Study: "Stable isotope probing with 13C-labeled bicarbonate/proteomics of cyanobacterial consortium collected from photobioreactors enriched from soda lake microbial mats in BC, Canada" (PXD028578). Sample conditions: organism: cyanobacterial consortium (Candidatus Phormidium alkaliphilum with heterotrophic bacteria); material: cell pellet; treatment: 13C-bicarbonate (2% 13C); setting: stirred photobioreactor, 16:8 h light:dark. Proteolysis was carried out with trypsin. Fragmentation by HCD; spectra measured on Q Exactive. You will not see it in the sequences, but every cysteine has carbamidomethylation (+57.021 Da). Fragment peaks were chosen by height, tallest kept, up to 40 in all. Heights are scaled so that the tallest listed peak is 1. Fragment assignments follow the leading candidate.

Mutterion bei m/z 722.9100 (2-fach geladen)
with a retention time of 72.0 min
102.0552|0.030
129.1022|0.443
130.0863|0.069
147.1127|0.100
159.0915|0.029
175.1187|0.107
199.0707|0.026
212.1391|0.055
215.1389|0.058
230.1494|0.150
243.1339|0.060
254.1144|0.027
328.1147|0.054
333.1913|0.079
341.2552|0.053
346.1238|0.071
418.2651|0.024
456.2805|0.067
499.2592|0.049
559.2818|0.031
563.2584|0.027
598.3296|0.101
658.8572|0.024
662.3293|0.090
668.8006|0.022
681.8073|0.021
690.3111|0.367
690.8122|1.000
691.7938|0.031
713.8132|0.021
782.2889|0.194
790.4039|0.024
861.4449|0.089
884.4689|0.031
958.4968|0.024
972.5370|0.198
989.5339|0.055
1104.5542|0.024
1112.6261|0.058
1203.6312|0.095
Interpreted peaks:
y1: 147.1127
y2: 333.1913
y6: 790.4039
y7: 861.4449
y8: 989.5339
y9: 1104.5542
y10: 1203.6312
y11++: 658.8572
b3: 341.2552
b4: 456.2805
b10: 1112.6261
y1-H2O: 129.1022
y1-NH3: 130.0863
imm E: 102.0552
imm W: 159.0915
Peptide matches: {"KIVDKASQELWK": 0.99}
Modifications: none
Monoisotopic mass: 1443.8086 Da
Precursor error: -2.2 ppm
Intensity explained: 30%